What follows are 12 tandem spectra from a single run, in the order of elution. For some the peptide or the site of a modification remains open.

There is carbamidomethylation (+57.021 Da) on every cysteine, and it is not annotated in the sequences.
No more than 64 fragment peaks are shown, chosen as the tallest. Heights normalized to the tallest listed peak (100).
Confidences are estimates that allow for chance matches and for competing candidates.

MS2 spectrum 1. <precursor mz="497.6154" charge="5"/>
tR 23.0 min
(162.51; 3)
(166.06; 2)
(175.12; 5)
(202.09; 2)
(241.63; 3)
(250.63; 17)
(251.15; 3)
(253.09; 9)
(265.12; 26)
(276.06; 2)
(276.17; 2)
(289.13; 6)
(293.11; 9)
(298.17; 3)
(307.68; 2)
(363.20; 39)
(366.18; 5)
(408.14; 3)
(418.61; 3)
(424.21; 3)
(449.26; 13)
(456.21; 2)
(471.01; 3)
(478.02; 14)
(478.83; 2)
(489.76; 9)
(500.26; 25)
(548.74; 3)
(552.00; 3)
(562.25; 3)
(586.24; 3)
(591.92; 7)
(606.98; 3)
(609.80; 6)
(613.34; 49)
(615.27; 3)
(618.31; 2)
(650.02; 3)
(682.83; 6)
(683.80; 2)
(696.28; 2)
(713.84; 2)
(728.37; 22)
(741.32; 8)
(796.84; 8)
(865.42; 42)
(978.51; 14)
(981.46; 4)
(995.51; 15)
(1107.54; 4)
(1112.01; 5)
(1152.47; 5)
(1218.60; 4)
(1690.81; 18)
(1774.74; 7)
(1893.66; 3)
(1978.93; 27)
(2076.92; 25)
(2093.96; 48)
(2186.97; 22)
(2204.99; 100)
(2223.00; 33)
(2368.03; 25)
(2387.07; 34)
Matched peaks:
m/z 175.12: y1 +R
m/z 276.17: y2 +T
m/z 363.20: y3 +S
m/z 500.26: y4 +H
m/z 250.63: y4²⁺
m/z 613.34: y5 +I
m/z 728.37: y6 +D
m/z 865.42: y7 +H
m/z 978.51: y8 +L
m/z 489.76: y8²⁺
m/z 1107.54: y9 +E
m/z 618.31: y10²⁺ +Q
m/z 682.83: y11²⁺ +E
m/z 2076.92: y16
m/z 293.11: b2 +YE
m/z 408.14: b3 +D
m/z 696.28: b5 +CK
m/z 586.24: b13³⁺
m/z 241.63: y4-H2O²⁺
m/z 298.17: y5-H2O²⁺
m/z 424.21: y7-H2O²⁺
m/z 1218.60: y10-NH3
m/z 609.80: y10-NH3²⁺
m/z 1690.81: y14-H3PO4
m/z 1978.93: y16-H3PO4
m/z 2093.96: y17-H3PO4
m/z 2223.00: y18-H3PO4
m/z 1112.01: y18-H3PO4²⁺
m/z 1152.47: y18-NH3²⁺
m/z 265.12: a2
m/z 478.02: prec-H3PO4⁵⁺
m/z 251.15: int(LH)
m/z 253.09: int(HD)
m/z 276.06: int(DC)
m/z 289.13: int(CK)
m/z 366.18: int(LHD)
Putative peptide: YEDCKS[Phospho]KEEQELHDIHSTR, very high, 99%
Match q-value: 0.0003
Observed mass: 2483.041 Da

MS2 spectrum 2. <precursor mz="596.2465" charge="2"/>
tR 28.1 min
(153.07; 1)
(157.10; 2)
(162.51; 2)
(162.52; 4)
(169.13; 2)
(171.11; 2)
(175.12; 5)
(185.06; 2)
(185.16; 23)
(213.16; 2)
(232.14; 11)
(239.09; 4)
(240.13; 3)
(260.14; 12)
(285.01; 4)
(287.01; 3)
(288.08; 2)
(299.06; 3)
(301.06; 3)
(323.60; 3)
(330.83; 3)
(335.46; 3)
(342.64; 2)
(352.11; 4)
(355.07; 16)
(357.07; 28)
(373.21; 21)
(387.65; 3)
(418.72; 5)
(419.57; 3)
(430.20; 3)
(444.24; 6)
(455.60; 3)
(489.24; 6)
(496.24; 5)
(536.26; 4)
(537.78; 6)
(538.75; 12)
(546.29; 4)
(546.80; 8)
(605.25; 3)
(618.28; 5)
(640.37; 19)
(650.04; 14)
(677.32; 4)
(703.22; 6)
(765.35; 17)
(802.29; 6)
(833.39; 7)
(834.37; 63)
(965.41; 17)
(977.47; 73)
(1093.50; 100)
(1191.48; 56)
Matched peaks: none made
Putative peptide: unidentified
Observed mass: 1190.478 Da

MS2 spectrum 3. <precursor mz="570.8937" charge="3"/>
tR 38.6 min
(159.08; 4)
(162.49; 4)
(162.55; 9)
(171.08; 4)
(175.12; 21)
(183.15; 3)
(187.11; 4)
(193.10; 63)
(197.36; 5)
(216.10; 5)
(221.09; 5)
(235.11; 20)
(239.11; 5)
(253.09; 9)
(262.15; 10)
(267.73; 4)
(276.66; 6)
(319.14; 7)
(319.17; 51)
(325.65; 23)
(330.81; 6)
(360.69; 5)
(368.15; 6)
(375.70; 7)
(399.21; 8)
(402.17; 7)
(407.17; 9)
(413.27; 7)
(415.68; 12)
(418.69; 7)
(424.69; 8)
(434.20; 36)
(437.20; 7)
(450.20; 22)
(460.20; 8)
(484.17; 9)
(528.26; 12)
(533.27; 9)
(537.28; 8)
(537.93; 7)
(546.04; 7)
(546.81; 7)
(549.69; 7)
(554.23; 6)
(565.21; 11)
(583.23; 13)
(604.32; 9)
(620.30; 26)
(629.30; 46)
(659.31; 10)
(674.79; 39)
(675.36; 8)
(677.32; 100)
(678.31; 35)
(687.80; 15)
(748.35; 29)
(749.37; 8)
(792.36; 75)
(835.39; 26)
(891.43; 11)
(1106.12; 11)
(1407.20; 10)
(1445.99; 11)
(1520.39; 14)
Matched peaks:
m/z 175.12: y1 +R
m/z 262.15: y2 +S
m/z 399.21: y3 +H
m/z 528.26: y4 +E
m/z 629.30: y5 +T
m/z 792.36: y6 +Y
m/z 891.43: y7 +V
m/z 221.09: b2 +GY
m/z 193.10: a2
m/z 565.21: prec-NH3³⁺
m/z 368.15: int(TEH)
Putative peptide: GYTS[Phospho]DSEVYTEHSR, low, 50%; else GYT[Phospho]SDSEVYTEHSR, very low, 25%; else GYTSDS[Phospho]EVYTEHSR, very low, 20%
These differ only in where the modification sits.
Observed mass: 1709.659 Da

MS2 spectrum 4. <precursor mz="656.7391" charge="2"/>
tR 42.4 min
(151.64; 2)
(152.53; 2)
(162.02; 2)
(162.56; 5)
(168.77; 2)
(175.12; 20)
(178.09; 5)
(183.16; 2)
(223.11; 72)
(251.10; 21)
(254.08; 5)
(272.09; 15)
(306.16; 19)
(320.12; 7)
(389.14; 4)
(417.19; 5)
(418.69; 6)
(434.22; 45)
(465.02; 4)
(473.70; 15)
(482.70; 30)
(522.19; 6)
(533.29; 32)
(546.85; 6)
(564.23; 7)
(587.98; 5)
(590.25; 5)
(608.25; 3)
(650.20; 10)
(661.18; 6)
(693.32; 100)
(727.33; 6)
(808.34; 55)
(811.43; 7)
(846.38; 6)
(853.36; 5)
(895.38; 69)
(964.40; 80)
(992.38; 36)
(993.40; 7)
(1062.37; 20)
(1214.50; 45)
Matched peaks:
m/z 175.12: y1 +R
m/z 306.16: y2 +M
m/z 434.22: y3 +Q
m/z 533.29: y4 +V
m/z 693.32: y5 +C
m/z 808.34: y6 +D
m/z 895.38: y7 +S
m/z 1062.37: y8 +S[Phospho]
m/z 251.10: b2 +SY
m/z 417.19: y3-NH3
m/z 964.40: y8-H3PO4
m/z 482.70: y8-H3PO4²⁺
m/z 564.23: y9-H3PO4²⁺
m/z 320.12: b3-H3PO4
m/z 223.11: a2
Putative peptide: SYS[Phospho]SDCVQMR, very high, 99%
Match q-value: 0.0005
Observed mass: 1311.464 Da

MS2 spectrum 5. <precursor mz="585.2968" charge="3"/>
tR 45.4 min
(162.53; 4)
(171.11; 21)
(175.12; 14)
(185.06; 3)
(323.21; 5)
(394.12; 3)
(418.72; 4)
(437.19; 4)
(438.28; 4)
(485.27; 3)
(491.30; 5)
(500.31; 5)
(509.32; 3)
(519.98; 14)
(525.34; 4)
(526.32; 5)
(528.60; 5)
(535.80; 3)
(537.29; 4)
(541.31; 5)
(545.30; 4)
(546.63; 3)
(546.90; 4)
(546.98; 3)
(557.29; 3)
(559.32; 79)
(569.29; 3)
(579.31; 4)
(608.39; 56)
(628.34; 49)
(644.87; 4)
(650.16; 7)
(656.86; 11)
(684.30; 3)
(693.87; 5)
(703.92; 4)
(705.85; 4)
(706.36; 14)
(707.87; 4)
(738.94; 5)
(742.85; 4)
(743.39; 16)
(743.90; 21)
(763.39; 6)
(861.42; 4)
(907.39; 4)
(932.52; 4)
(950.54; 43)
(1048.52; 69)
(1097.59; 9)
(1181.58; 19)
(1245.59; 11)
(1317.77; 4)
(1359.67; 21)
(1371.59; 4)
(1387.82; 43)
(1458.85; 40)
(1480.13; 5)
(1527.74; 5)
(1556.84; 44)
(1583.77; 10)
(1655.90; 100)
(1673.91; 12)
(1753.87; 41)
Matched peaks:
m/z 175.12: y1 +R
m/z 559.32: y5
m/z 1048.52: y9
m/z 742.85: y12²⁺ +VRT[Phospho]
m/z 1583.77: y13 +V
m/z 528.60: y13³⁺
m/z 171.11: b2 +VA
m/z 706.36: b6
m/z 541.31: y5-H2O
m/z 628.34: y6-H3PO4
m/z 950.54: y9-H3PO4
m/z 693.87: y12-H3PO4²⁺
m/z 1556.84: y14-H3PO4
m/z 608.39: b6-H3PO4
m/z 1097.59: b10-H3PO4
m/z 1753.87: prec
m/z 323.21: int(PPK)
Putative peptide: VAVVRT[Phospho]PPKS[Phospho]PSSLR, very high, 98%
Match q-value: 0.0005
Observed mass: 1752.869 Da

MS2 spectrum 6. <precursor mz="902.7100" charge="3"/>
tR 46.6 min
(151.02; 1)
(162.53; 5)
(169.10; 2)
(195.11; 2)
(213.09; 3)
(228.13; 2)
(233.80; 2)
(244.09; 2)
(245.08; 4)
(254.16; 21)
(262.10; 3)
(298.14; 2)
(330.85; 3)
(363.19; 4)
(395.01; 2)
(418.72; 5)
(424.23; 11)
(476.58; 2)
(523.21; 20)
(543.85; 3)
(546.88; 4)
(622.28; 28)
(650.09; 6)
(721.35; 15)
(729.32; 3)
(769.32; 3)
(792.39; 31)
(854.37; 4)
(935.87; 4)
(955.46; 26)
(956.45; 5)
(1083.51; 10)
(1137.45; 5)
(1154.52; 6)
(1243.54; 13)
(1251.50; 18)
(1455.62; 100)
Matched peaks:
m/z 363.19: y3 +SEK
m/z 523.21: y4 +C
m/z 622.28: y5 +V
m/z 721.35: y6 +V
m/z 792.39: y7 +A
m/z 955.46: y8 +Y
m/z 1083.51: y9 +Q
m/z 1243.54: y10 +C
m/z 1455.62: y12 +PD
m/z 254.16: b2 +RP
m/z 1137.45: b10
m/z 1251.50: b11 +N
m/z 424.23: b4-H3PO4
m/z 213.09: int(PD)
m/z 244.09: int(EN)
m/z 262.10: int(SSS)
Putative peptide: RPTS[Phospho]PSSSQENPDCQYAVVCSEK, low, 60%; else RPTSPSS[Phospho]SQENPDCQYAVVCSEK, very low, 10%; else RPTSPS[Phospho]SSQENPDCQYAVVCSEK, very low, 10%; else RPT[Phospho]SPSSSQENPDCQYAVVCSEK, very low, 10%
These differ only in where the modification sits.
Observed mass: 2705.108 Da

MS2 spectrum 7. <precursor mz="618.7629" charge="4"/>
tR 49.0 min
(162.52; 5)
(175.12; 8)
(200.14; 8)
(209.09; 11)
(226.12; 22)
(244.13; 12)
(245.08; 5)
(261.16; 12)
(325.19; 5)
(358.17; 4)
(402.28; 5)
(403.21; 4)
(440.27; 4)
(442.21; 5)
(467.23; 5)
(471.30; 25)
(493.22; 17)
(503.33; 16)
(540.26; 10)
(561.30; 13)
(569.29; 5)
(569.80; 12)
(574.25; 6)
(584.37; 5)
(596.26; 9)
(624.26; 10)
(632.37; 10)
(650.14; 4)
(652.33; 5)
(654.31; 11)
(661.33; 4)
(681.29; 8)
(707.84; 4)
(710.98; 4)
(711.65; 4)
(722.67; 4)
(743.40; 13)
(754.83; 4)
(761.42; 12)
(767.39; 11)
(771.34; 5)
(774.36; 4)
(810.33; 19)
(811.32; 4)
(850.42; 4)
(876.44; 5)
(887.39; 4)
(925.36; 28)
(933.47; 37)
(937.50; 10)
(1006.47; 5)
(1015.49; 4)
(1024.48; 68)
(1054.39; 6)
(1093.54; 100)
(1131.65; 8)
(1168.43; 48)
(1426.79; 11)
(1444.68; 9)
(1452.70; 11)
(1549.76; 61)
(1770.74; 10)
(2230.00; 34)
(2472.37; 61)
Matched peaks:
m/z 440.27: y3 +HRK
m/z 596.26: y9²⁺
m/z 774.36: y12²⁺ +ENL
m/z 493.22: b4
m/z 624.26: b5 +M
m/z 681.29: b6 +G
m/z 810.33: b7 +E
m/z 925.36: b8 +D
m/z 1054.39: b9 +E
m/z 1168.43: b10 +N
m/z 1093.54: y9-H3PO4
m/z 325.19: int(NLP)
Putative peptide: [Gln->pyro-Glu]-QLMHMGEDENLPS[Phospho]DEDKHRK, high, 90%
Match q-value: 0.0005
Observed mass: 2471.022 Da
Probable co-eluting peptide: DKVDLEHQCGYITM[Oxidation]LNHNNR, charge 4, m/z 619.04; its peaks: y1 175.12, b2 244.13, y3 403.21, y4 540.26, y5 654.31, y6 767.39, y18 2230.00

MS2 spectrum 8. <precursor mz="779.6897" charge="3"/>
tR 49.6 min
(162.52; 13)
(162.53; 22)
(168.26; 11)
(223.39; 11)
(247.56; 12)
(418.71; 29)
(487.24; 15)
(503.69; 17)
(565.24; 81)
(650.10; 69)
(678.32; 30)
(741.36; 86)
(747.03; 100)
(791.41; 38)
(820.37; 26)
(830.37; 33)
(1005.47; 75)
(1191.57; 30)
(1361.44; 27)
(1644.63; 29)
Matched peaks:
m/z 565.24: y6
m/z 678.32: y7 +L
m/z 791.41: y8 +L
m/z 1191.57: y12
m/z 830.37: b15²⁺
m/z 1005.47: y20-H3PO4²⁺
m/z 747.03: prec-H3PO4³⁺
Putative peptide: KTS[Phospho]LDGAQHQDDAVLLGCGGSK, low, 50%; else KT[Phospho]SLDGAQHQDDAVLLGCGGSK, very low, 10%
These differ only in where the modification sits.
Observed mass: 2336.047 Da

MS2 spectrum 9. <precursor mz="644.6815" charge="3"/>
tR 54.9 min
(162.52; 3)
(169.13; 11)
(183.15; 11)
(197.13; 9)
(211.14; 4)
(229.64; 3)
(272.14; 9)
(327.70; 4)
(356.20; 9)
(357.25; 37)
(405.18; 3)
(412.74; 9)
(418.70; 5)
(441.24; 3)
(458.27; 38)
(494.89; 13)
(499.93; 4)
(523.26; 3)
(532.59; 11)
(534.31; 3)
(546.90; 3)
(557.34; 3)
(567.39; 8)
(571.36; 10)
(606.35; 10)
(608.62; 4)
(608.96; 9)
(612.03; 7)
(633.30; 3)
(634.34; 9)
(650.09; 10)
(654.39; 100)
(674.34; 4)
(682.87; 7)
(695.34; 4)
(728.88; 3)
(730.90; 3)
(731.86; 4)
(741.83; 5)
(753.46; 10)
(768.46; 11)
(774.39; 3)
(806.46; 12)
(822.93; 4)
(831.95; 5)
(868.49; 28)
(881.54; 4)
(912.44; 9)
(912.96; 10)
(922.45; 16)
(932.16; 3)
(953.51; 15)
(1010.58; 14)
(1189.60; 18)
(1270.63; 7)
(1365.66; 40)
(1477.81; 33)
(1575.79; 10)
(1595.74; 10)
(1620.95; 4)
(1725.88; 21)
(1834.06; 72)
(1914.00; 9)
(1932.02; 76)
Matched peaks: none made
Putative peptide: unidentified
Observed mass: 1931.023 Da

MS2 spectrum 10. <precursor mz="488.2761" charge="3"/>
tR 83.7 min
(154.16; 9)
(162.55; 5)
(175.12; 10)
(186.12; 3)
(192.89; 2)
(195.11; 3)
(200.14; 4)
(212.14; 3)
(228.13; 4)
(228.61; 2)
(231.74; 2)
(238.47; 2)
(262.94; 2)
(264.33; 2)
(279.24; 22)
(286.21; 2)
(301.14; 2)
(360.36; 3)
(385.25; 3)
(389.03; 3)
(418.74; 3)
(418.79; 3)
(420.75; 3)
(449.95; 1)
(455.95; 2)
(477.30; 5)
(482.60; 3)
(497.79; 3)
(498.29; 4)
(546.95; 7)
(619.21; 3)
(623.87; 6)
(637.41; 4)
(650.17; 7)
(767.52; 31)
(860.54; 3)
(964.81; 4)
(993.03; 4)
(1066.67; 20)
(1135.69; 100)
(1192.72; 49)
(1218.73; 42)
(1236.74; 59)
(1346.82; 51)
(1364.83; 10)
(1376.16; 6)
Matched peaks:
m/z 175.12: y1 +R
m/z 385.25: y3 +PL
m/z 767.52: y6 +LIR
m/z 477.30: y8²⁺ +AD
m/z 1066.67: y9 +I
m/z 637.41: y5-NH3
m/z 1135.69: y10-H3PO4
m/z 1236.74: y11-H3PO4
m/z 212.14: b2-H2O
m/z 482.60: prec-NH3³⁺
Putative peptide: KTS[Phospho]IADLIRPLR, moderate, 80%; else KT[Phospho]SIADLIRPLR, very low, 20%
These differ only in where the modification sits.
Observed mass: 1461.806 Da

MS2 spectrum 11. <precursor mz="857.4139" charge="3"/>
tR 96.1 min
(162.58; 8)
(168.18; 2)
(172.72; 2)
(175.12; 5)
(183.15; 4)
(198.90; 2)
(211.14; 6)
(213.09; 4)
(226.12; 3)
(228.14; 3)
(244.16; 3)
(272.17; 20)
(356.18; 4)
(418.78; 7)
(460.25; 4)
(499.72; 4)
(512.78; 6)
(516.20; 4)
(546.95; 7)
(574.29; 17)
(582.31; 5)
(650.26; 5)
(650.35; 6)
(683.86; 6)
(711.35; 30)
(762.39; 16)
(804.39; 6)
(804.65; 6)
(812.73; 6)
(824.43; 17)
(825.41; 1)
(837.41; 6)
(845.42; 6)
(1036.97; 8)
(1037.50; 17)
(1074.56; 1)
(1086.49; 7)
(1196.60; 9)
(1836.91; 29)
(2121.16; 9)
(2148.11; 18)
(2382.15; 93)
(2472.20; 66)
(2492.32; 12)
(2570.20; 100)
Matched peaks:
m/z 175.12: y1 +R
m/z 272.17: y2 +P
m/z 460.25: y4 +ST
m/z 574.29: y5 +N
m/z 711.35: y6 +H
m/z 356.18: y6²⁺
m/z 824.43: y7 +L
m/z 512.78: y9²⁺ +SL
m/z 1196.60: y11 +GD
m/z 683.86: y13²⁺ +GL
m/z 1036.97: y19²⁺
m/z 2382.15: y22 +PLV
m/z 837.41: b8
m/z 228.14: int(GLG)
Putative peptide: TSPLVHSDS[Phospho]SLGLGDSLLHNSTPR, low, 50%; else TSPLVHSDSS[Phospho]LGLGDSLLHNSTPR, low, 45%
These differ only in where the modification sits.
Observed mass: 2569.220 Da

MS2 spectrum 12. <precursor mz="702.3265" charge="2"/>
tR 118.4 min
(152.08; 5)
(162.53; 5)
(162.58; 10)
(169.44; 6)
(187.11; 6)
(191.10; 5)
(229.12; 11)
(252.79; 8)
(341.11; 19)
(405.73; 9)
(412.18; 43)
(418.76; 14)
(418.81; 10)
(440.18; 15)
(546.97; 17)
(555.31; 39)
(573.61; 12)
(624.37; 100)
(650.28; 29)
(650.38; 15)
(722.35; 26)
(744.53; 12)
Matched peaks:
m/z 722.35: y6
m/z 341.11: b3 +[Gln->pyro-Glu]-QND
m/z 440.18: b4 +V
m/z 624.37: y6-H3PO4
m/z 412.18: a4
Putative peptide: [Gln->pyro-Glu]-QNDVEIPS[Phospho]PTLK, moderate, 70%; else [Gln->pyro-Glu]-QNDVEIPSPT[Phospho]LK, very low, 15%
These differ only in where the modification sits.
Observed mass: 1402.638 Da

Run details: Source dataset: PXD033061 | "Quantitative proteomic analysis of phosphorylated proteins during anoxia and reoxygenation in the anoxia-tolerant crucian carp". Material from Carassius carassius was analysed. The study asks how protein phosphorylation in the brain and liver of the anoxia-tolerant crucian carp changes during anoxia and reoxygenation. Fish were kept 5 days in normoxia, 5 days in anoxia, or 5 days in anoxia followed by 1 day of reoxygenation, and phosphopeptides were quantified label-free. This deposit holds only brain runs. Experimental condition: material: brain; extract: phosphopeptides (TiO2 enrichment). Proteolytic enzyme: trypsin. Recorded on Q Exactive.